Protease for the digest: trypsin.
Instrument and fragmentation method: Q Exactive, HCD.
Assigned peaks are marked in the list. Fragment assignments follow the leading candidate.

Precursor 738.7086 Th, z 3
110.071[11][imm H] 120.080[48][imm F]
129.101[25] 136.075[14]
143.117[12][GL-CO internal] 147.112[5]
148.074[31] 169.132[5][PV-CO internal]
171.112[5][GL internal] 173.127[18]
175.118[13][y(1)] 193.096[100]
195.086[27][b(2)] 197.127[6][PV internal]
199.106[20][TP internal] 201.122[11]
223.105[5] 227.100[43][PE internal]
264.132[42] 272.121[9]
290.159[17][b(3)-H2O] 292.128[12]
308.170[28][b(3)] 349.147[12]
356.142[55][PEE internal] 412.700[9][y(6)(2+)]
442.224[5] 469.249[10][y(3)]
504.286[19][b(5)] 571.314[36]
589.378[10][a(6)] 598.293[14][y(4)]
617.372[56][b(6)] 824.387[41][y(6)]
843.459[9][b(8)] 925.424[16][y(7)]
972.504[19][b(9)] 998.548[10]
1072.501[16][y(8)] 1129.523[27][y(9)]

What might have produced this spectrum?
HGLPVLPEEIGFTPEEFFR
Assignment confidence: very strong